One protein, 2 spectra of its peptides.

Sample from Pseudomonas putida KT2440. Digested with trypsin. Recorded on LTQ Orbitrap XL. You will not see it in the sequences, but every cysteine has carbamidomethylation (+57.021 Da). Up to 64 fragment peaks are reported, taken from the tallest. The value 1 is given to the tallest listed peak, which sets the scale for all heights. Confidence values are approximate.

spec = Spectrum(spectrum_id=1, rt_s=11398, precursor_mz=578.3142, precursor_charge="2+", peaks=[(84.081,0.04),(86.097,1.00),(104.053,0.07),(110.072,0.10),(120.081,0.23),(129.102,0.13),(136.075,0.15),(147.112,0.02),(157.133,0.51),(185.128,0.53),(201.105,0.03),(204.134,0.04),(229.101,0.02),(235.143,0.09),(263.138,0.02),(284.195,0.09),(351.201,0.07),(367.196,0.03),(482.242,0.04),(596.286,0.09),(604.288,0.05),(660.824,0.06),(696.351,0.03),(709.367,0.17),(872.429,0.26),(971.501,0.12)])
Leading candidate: ALVYLNMFGK (secure)
Peaks accounted for: 84.08 imm. K-NH3, 86.10 imm. L/I, 104.05 imm. M, 120.08 imm. F, 129.10 y1-H2O, 136.08 imm. Y, 147.11 y1, 157.13 a2, 185.13 b2, 204.13 y2, 235.14 internal VY-CO, 263.14 internal VY, 284.20 b3, 351.20 y3, 482.24 y4, 596.29 y5, 709.37 y6, 872.43 y7, 971.50 y8

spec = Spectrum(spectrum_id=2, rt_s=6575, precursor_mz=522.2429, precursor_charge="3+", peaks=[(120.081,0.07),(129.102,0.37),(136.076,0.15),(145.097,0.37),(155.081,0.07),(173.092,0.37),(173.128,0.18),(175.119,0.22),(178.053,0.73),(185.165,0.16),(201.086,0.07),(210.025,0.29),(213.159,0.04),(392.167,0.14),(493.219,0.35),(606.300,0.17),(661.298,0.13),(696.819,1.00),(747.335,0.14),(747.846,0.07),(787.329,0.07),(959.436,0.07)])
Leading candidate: ATAERWEDLTGCR (secure)
Peaks accounted for: 145.10 a2, 155.08 b2-H2O, 173.09 b2, 175.12 y1, 201.09 internal AE, 392.17 y3, 493.22 y4, 606.30 y5, 661.30 y10²⁺, 696.82 y11²⁺, 747.34 y12²⁺

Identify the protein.
Long-chain-fatty-acid--CoA ligase (fadD-II, Q88EB6).

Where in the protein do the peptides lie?
ALVYLNMFGK (125-134), ATAERWEDLTGCR (348-360).

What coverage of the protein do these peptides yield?
Coverage: 23 of 562 residues, 4%.